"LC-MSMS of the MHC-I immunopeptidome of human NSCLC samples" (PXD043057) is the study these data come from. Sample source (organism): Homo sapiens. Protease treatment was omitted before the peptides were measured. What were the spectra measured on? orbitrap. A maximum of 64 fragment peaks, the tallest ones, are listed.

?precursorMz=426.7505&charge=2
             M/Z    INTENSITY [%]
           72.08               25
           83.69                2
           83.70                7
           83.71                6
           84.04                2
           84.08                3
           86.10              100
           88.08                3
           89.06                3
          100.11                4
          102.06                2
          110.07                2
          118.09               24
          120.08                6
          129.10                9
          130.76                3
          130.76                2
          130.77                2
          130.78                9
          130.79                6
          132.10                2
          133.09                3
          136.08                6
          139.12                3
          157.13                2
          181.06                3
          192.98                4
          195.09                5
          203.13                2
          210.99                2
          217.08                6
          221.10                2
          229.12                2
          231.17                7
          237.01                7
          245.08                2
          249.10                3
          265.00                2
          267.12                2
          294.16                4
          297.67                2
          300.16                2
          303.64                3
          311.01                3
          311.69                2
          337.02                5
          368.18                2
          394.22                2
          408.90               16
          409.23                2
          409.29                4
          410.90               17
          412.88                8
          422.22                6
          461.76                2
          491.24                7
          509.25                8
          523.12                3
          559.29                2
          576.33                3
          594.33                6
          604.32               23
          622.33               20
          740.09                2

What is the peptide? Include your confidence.
GHVGASLIV (0.99)

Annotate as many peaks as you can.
[(118.09, "y1"), (231.17, "y2"), (195.09, "b2"), (294.16, "b3"), (422.22, "b5"), (509.25, "b6"), (622.33, "b7"), (491.24, "b6-H2O"), (604.32, "b7-H2O"), (394.22, "a5"), (594.33, "a7"), (72.08, "imm(V)"), (86.10, "imm(L/I)"), (110.07, "imm(H)")]

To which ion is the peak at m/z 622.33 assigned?
The signal at m/z 622.33 corresponds to b7, namely the first 7 residues (GHVGASL), charge 1+.

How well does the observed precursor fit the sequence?
The m/z should be 426.7505 in theory, so the error is -0.1 ppm.

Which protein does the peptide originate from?
Proteasome subunit beta type-10 (PSMB10, P40306), residues 131 to 139.